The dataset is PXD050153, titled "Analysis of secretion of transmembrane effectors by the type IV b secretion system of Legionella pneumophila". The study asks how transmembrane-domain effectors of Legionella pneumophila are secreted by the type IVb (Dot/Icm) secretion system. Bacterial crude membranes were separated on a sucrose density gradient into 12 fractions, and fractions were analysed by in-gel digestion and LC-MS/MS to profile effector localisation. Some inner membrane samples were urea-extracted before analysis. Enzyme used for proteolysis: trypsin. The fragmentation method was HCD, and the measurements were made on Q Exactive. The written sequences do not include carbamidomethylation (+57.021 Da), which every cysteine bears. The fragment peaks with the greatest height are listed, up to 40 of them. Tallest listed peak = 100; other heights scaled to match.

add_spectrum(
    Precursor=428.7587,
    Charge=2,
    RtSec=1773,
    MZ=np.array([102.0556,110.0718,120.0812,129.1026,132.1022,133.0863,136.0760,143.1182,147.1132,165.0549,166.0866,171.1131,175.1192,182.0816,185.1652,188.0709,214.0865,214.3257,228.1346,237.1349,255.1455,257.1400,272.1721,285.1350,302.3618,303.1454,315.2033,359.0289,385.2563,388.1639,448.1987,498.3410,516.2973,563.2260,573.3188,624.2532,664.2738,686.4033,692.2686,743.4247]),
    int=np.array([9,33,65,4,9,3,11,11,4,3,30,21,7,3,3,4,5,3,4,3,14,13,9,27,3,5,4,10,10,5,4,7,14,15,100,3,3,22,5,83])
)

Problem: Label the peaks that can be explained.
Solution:
| m/z | ion |
|---|---|
| 175.1192 | y1 |
| 272.1721 | y2 |
| 385.2563 | y3 |
| 516.2973 | y4 |
| 573.3188 | y5 |
| 686.4033 | y6 |
| 743.4247 | y7 |
| 171.1131 | b2 |
| 255.1455 | y2-NH3 |
| 143.1182 | a2 |
| 228.1346 | internal GIG |

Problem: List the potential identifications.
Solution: IGIGMLPR (0.99)

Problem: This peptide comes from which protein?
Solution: Cation:proton antiporter (I8Y58_000586, A0AAN5KPD1), residues 419 to 426; the same sequence is also encoded elsewhere (other genes: 3).

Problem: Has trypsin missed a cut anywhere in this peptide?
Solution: The peptide contains none.

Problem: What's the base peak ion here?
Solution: m/z 573.3188 is y5: the last 5 residues (GMLPR), charge 1+.